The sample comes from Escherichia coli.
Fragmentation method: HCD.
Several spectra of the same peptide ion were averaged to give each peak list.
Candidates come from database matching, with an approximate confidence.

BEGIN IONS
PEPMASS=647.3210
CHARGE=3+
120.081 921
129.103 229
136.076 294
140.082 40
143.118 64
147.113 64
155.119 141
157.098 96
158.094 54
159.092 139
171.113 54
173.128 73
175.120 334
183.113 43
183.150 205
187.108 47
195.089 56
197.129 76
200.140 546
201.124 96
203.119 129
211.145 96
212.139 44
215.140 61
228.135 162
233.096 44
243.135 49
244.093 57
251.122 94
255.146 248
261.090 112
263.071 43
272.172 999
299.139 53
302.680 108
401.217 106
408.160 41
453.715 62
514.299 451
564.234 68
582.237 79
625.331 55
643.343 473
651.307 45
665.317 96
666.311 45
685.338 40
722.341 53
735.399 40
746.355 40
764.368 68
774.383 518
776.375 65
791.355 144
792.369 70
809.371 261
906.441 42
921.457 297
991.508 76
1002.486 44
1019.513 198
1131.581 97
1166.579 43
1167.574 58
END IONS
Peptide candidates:
  GIWNH[Carbamidomethyl]GSPLFMEIEPR (70%)
  [Carbamidomethyl]-GIWNHGSPLFMEIEPR (30%)
The site of the modification is ambiguous.
From protein: Nucleoside-specific channel-forming protein Tsx (tsx, P0A927)
Location: 90-105
Labelled peaks (first sequence):
120.08	imm(F)
143.12	a2
158.09	y1-17
159.09	imm(W)
171.11	b2
175.12	y1
183.15	internal PL-28
211.15	internal PL
215.14	internal EI-28
233.10	internal ME-28
243.14	internal EI
255.15	y2-17
261.09	internal ME
272.17	y2
401.22	y3
408.16	internal FME
453.72	b8^2
514.30	y4
625.33	y5-18
643.34	y5
665.32	b5
666.31	b5 iso1
722.34	b6
774.38	y6
791.36	b7-18
792.37	b7-18 iso1
809.37	b7
921.46	y7
991.51	a9
1002.49	b9-17
1019.51	b9
1131.58	y9
1166.58	b10
1167.57	b10 iso1